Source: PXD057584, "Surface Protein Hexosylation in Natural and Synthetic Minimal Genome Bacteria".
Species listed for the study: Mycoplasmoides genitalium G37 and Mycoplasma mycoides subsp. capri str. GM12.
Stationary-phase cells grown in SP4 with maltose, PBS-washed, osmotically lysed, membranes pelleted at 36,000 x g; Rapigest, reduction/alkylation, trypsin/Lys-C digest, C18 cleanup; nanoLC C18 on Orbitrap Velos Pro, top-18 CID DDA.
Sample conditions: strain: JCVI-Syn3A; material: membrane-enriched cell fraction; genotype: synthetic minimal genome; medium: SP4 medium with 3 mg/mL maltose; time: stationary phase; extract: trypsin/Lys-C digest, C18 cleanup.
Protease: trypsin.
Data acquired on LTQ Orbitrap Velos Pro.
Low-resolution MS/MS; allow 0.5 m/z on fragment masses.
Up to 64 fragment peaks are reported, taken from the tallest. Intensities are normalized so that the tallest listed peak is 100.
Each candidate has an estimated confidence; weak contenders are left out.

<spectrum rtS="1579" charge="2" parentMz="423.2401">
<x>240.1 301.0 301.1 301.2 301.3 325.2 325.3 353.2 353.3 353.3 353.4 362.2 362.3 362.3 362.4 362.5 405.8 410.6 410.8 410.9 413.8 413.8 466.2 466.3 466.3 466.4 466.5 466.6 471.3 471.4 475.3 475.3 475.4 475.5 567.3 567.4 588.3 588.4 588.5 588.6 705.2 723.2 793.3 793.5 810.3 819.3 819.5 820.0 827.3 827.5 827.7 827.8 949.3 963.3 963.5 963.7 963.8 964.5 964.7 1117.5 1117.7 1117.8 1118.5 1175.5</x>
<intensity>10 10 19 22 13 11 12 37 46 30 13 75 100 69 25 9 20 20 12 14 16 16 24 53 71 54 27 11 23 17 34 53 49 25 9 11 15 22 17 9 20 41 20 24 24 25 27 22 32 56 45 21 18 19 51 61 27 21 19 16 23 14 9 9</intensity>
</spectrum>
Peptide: EQIITNK (prob. 70%) or none of these (prob. 30%)
Precursor neutral mass: 844.466 Da
Identified fragments:
- 362.3: y3 +TNK
- 475.3: y4 +I
- 588.4: y5 +I
- 240.1: b2-H2O
- 353.3: b3-H2O
- 466.3: b4-H2O
- 567.4: b5-H2O